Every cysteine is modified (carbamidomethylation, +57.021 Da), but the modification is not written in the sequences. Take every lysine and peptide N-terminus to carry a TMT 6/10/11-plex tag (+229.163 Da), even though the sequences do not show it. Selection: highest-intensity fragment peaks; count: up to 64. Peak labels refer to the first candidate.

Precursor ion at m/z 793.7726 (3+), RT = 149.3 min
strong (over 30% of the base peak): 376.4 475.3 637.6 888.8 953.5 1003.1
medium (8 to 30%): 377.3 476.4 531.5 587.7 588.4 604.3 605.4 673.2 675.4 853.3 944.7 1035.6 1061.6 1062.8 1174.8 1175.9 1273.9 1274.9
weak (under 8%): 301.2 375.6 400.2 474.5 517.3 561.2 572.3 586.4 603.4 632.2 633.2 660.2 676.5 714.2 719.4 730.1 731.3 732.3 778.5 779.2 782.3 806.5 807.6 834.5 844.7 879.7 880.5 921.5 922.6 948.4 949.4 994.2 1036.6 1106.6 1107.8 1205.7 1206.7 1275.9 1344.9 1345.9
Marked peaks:
* 301.2 = b1+
* 376.4 = y1+
* 377.3 = y1+ 13C
* 475.3 = y2+
* 476.4 = y2+ 13C
* 531.5 = b8++
* 572.3 = b4+
* 586.4 = y3-H2O+
* 587.7 = b9++
* 603.4 = y9++
* 604.3 = y3+
* 605.4 = y3+ 13C
* 637.6 = b10++
* 673.2 = b11++
* 675.4 = y4+
* 676.5 = y4+ 13C
* 719.4 = b5+
* 730.1 = b12++
* 778.5 = b13-H2O++
* 806.5 = y5+
* 807.6 = y5+ 13C
* 834.5 = b6+
* 853.3 = b14++
* 888.8 = b15++
* 921.5 = y6+
* 922.6 = y6+ 13C
* 948.4 = b7+
* 949.4 = b7+ 13C
* 1035.6 = y7+
* 1036.6 = y7+ 13C
* 1061.6 = b8+
* 1106.6 = y8+
* 1107.8 = y8+ 13C
* 1174.8 = b9+
* 1205.7 = y9+
* 1206.7 = y9+ 13C
* 1273.9 = b10+
* 1274.9 = b10+ 13C
* 1344.9 = b11+
Sequence: AGTIFDNIIVANDMAEVK (99%)
Precursor mass error: +1.6 ppm | Share of listed intensity explained: 63% | Cleavages seen: 15 of 17 | From protein: Calnexin 1 (PAPYR_8154, A0ABQ8UFE8) | Neutral mass: 2378.296 Da | Residues the ladder does not order: G2-I4

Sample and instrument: Sample: Paratrimastix pyriformis. Recorded for this sample: material: cells; tmt channels: differential centrifugation subcellular fractions (LOPIT). Digested with trypsin. Measured on Orbitrap Fusion (CID). Fragment masses are of low resolution, good to about 0.5 m/z.